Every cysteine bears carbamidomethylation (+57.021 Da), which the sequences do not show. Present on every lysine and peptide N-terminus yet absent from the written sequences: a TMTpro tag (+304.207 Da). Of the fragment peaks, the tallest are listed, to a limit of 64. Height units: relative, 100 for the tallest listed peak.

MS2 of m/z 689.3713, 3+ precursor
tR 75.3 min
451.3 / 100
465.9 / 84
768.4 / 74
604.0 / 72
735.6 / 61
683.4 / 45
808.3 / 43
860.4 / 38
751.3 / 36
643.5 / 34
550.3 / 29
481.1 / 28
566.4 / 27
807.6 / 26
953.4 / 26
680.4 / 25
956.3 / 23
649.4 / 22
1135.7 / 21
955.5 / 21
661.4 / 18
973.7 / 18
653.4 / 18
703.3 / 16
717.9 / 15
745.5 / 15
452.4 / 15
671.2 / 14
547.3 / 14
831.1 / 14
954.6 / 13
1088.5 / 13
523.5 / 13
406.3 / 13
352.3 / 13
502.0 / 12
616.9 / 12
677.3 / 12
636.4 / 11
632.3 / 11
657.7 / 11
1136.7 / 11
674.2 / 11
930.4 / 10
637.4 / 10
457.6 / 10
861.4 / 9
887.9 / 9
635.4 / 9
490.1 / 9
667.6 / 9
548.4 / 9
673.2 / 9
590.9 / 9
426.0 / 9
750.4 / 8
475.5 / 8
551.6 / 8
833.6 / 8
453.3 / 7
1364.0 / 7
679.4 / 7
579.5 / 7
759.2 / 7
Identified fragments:
451.3 y1
566.4 y2
703.3 y3
352.3 y3++
426.0 y4++
490.1 y5++
547.3 y6++
604.0 y7++
661.4 y8++
717.9 y9++
831.1 y11++
406.3 b1
632.3 b3
745.5 b4
860.4 b5
973.7 b6
1088.5 b7
1364.0 b9
751.3 b10++
808.3 b11++
833.6 y4-NH3
475.5 a2
683.4 precursor-H2O+++
452.4 y1 isotope
861.4 b5 isotope
Top hit: TPELN[Deamidated]LDQFHDK - 99%
Calculated mass: 2065.0977 Da | Precursor mass error: -2.7 ppm | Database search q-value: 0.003 | Observed mass: 2065.092 Da

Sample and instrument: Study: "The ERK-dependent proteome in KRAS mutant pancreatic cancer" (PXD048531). The origin of the sample is Homo sapiens. Conditions of this sample: material: cultured cells; health: pancreatic ductal adenocarcinoma (KRAS mutant); extract: total peptides (global proteome); multiplexed conditions: SCH772984 1 uM vs vehicle (DMSO), 1 h and 24 h; fraction: 15. Proteins were subjected to digestion with trypsin. Run on Orbitrap Fusion Lumos, fragmented with CID. Expect fragment mass errors of up to 0.5 m/z.